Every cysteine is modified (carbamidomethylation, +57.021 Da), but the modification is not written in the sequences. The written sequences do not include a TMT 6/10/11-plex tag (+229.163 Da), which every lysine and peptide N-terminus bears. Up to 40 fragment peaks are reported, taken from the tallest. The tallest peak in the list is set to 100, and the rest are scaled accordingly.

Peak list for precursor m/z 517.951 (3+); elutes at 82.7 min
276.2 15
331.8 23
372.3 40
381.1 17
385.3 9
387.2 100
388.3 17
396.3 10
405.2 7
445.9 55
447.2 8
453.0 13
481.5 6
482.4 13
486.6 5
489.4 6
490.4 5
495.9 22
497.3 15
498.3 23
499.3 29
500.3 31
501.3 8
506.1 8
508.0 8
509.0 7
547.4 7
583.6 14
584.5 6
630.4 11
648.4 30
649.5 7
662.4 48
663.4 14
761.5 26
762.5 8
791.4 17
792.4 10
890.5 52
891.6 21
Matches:
- FGLTIEFQPDR, probability 99%
Modifications: only the fixed ones
Molecular formula: C69[13C]4H111N16[15N]O20
Calculated monoisotopic mass: 1550.8296 Da
Share of listed intensity explained: 75%
Bonds covered: 5 of 10
Neutral mass: 1550.831 Da
Order taken from the database: F1-L3, F7-Q8, P9-R11
Fragment annotation: 387.2: y3, 662.4: y5, 331.8: y5 2+, 791.4: y6, 396.3: y6 2+, 453.0: y7 2+, 547.4: b3, 648.4: b4, 761.5: b5, 381.1: b5 2+, 890.5: b6, 445.9: b6 2+, 583.6: b8 2+, 497.3: y4-H2O, 498.3: y4-NH3, 630.4: b4-H2O, 372.3: b5-H2O 2+, 388.3: y3 M+1, 649.5: b4 M+1, 663.4: y5 M+1, 762.5: b5 M+1, 792.4: y6 M+1, 891.6: b6 M+1

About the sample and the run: The sample is from Synechococcus elongatus PCC 7942 = FACHB-805. Conditions of this sample: strain: PCC 7942; time: dawn; extract: insoluble pellet fraction. Digestion of the proteins employed trypsin. The peptide ions were fragmented by CID; the mass spectrometer was Orbitrap Fusion Lumos. Low-resolution MS/MS; allow 0.5 m/z on fragment masses.